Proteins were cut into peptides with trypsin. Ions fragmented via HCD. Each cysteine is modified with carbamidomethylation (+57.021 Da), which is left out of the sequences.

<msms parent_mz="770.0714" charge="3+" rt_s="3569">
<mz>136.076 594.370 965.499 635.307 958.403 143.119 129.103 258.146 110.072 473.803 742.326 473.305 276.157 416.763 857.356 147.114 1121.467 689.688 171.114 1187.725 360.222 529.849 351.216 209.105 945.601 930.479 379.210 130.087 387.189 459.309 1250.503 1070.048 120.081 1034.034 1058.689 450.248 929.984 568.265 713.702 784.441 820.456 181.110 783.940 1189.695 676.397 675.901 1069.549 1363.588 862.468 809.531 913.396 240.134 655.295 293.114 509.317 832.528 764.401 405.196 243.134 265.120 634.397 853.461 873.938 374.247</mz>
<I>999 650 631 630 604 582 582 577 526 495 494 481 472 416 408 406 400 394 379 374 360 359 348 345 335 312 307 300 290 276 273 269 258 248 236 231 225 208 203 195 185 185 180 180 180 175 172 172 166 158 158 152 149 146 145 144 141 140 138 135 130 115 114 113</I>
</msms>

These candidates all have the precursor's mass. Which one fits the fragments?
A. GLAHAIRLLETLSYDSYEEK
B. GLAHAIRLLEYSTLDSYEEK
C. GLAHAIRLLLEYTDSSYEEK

C, peptide GLAHAIRLLLEYTDSSYEEK. Counting the matched b and y ions gives 18 for A, 18 for B and 29 for C.

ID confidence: near certain
Peak labels:
110.072  Imm-H
129.103  y1-H2O+
130.087  y1-NH3+
136.076  Imm-Y
143.119  a2+
147.114  y1+
171.114  b2+
181.110  int(AH-CO)
209.105  int(AH)
243.134  int(LE)
258.146  y2-H2O+
265.120  int(YT)
276.157  y2+
293.114  int(EY)
351.216  b7-H2O++
360.222  b7++
379.210  b4+
387.189  y3-H2O+
405.196  y3+
416.763  b8++
450.248  b5+
473.305  b9++
473.803  b9++ isotope
529.849  b10++
568.265  y4+
594.370  b11++
655.295  y5+
675.901  b12++
676.397  b12++ isotope
689.688  y17+++
742.326  y6+
764.401  precursor-NH3+++
783.940  b14++
784.441  b14++ isotope
832.528  b8+
857.356  y7+
929.984  y15++
930.479  y15++ isotope
945.601  b9+
958.403  y8+
965.499  y16++
1034.034  y17++
1058.689  b10+
1069.549  y18++
1070.048  y18++ isotope
1121.467  y9+
1187.725  b11+
1250.503  y10+
1363.588  y11+